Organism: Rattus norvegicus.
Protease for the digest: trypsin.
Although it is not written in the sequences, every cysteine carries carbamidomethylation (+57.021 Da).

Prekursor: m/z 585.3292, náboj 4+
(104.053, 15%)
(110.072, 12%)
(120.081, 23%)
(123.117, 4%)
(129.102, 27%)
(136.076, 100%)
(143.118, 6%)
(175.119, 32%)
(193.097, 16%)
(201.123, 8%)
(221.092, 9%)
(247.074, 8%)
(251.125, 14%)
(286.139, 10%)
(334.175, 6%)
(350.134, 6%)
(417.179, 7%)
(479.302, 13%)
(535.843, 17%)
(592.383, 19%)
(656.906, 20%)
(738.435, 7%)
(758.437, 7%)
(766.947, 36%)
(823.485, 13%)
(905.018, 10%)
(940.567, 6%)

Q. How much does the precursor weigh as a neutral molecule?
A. The m/z less the proton mass (1.00728), all multiplied by 4, is 2337.288 Da.

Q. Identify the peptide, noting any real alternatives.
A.
- MDIGLYLGYELLSAIRNLKR (99%)

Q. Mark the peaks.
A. imm M 104.053, imm Y 136.076, y1 175.119, internal GY-CO 193.097, internal LS 201.123, internal GY 221.092, b2 247.074, internal DIG 286.139, internal GLY 334.175, internal GYE 350.134, b4 417.179, y8++ 479.302, y9++ 535.843, y10++ 592.383, y11++ 656.906, y12++ 738.435, y13-NH3++ 758.437, y13++ 766.947, y14++ 823.485, y15++ 905.018, y8-NH3 940.567

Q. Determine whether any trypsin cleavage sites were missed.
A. Count: 2. Location: after R16 and K19.

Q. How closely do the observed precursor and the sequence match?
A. The deviation from the calculated m/z of 585.3292 is -0.1 ppm.

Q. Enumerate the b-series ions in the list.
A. b2 and b4.